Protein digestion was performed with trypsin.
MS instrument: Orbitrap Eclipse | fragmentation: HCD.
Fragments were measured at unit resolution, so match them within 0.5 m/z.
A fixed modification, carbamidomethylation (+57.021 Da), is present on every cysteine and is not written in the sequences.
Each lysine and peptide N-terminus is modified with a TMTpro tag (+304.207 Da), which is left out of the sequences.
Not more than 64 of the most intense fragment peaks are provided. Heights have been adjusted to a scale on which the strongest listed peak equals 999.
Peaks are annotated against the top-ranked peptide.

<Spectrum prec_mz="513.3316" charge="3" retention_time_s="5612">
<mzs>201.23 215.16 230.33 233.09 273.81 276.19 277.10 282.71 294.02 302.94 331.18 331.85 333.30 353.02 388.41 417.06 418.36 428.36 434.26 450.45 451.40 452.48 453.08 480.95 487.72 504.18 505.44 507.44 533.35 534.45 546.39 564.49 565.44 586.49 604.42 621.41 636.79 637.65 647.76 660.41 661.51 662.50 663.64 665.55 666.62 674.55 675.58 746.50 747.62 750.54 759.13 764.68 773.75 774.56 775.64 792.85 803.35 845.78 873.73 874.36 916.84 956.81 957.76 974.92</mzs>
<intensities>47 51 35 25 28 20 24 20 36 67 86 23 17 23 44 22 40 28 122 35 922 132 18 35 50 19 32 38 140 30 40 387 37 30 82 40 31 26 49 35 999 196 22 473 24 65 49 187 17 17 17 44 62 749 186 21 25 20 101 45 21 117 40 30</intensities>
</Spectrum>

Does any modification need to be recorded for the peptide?
No modification to report.

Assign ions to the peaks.
b4(2+) 331.18 | b1 434.26 | y1 451.40 | y1 isotope 452.48 | a2 505.44 | b2 533.35 | b2 isotope 534.45 | y2 564.49 | y2 isotope 565.44 | b3-H2O 586.49 | b3 604.42 | b4 661.51 | b4 isotope 662.50 | y3 665.55 | y3 isotope 666.62 | y4-H2O or a5 746.50 | y4 764.68 | b5 774.56 | b5 isotope 775.64 | b6 873.73

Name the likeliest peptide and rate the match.
EVAGLVTLK (0.99)

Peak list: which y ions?
y1, y2, y3 and y4.

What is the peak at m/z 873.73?
m/z 873.73 is identified as b6, representing the first 6 residues (EVAGLV), charge 1+.

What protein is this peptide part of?
Large ribosomal subunit protein uL11m (MRPL11, Q9Y3B7), residues 107 to 115.

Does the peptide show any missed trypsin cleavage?
There are none.